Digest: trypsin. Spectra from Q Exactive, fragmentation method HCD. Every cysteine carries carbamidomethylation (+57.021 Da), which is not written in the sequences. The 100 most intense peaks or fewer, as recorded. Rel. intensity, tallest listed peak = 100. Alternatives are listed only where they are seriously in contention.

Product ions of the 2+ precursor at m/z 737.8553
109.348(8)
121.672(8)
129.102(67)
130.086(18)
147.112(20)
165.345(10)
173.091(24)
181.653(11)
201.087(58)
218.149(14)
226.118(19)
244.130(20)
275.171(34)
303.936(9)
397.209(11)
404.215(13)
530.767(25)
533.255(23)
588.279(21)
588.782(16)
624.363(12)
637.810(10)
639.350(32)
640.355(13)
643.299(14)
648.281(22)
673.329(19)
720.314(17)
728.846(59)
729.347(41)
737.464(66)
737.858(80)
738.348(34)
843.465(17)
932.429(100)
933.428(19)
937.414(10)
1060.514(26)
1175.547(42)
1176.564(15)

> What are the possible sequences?
EAVDKGNLDEEGAK [99%]

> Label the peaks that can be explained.
y1 (147.112) | y2 (218.149) | y3 (275.171) | y4 (404.215) | y5 (533.255) | y6 (648.281) | y9 (932.429) | y10 (1060.514) | y10++ (530.767) | y11 (1175.547) | y11++ (588.279) | y12++ (637.810) | y13++ (673.329) | b2 (201.087) | y1-H2O (129.102) | y1-NH3 (130.086) | a2 (173.091) | p-H2O++ (728.846) | p++ (737.858) | DK internal (244.130) | y11++ M+1 (588.782) | p-H2O++ M+1 (729.347) | y9 M+1 (933.428)

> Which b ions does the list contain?
b2.

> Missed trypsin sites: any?
1 missed, following K5.